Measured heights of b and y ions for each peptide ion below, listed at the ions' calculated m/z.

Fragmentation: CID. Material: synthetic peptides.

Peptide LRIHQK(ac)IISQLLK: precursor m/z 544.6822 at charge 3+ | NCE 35
```text
251.173 10 (y4++)
260.197 100 (y2)
260.671 20 (b4++)
270.192 70 (b2)
324.701 150 (b5++)
351.231 50 (y6++)
373.281 70 (y3)
383.277 40 (b3)
407.773 20 (y7++)
409.753 720 (b6++)
466.295 790 (b7++)
492.826 130 (y8++)
501.340 120 (y4)
520.335 1000 (b4)
522.837 410 (b8++)
556.856 210 (y9++)
566.353 60 (b9++)
588.372 470 (y5)
625.385 40 (y10++)
630.383 350 (b10++)
648.394 90 (b5)
681.927 90 (y11++)
686.925 510 (b11++)
701.456 760 (y6)
743.467 270 (b12++)
759.978 20 (y12++)
814.540 400 (y7)
818.500 50 (b6)
931.584 60 (b7)
984.645 120 (y8)
1044.668 30 (b8)
1112.704 20 (y9)
```

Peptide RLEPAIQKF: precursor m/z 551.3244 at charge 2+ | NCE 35
```text
166.086 63 (y1)
270.192 25 (b2)
294.181 177 (y2)
303.684 25 (y5++)
340.708 51 (b6++)
399.235 190 (b3)
404.737 114 (b7++)
422.240 51 (y3)
468.785 291 (b8++)
473.274 25 (y8++)
535.324 51 (y4)
567.325 203 (b5)
680.409 519 (b6)
703.414 114 (y6)
808.468 1000 (b7)
936.562 101 (b8)
```

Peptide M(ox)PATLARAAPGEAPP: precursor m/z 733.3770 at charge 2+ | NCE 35
```text
213.123 140 (y2)
245.095 20 (b2)
284.160 70 (y3)
470.225 20 (y5)
530.264 20 (b5)
567.277 780 (y6)
575.814 10 (y12++)
591.800 30 (b12++)
601.301 40 (b6)
627.319 290 (b13++)
638.314 60 (y7)
659.859 30 (y14++)
675.845 260 (b14++)
709.352 30 (y8)
757.403 40 (b7)
828.440 70 (b8)
865.453 30 (y9)
899.477 1000 (b9)
936.490 50 (y10)
1049.574 20 (y11)
1053.551 10 (b11)
1150.621 40 (y12)
1182.594 200 (b12)
1253.631 990 (b13)
```

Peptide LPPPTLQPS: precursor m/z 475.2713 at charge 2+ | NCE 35
```text
203.103 600 (y2)
211.144 20 (b2)
331.161 60 (y3)
444.245 40 (y4)
506.297 20 (b5)
545.293 10 (y5)
619.381 110 (b6)
739.398 30 (y7)
747.440 1000 (b7)
844.493 10 (b8)
```

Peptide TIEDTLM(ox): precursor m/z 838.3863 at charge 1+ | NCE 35
```text
279.137 104 (y2)
344.182 39 (b3)
380.185 117 (y3)
459.209 221 (b4)
495.212 169 (y4)
560.256 416 (b5)
624.255 442 (y5)
673.340 1000 (b6)
```

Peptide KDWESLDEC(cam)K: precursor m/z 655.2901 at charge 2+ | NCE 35
```text
244.129 130 (b2)
307.143 480 (y2)
430.208 50 (b3)
436.186 350 (y3)
437.701 70 (b7++)
533.729 30 (y8++)
551.213 260 (y4)
559.251 150 (b4)
582.237 10 (b9++)
646.283 700 (b5)
664.297 110 (y5)
751.329 750 (y6)
759.367 140 (b6)
874.394 740 (b7)
880.372 310 (y7)
1003.437 450 (b8)
1066.451 720 (y8)
1163.467 170 (b9)
1181.478 1000 (y9)
```

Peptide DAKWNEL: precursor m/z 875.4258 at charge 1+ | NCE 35
```text
315.166 80 (b3)
501.246 500 (b4)
561.267 180 (y4)
615.289 270 (b5)
689.362 430 (y5)
744.331 1000 (b6)
760.399 700 (y6)
```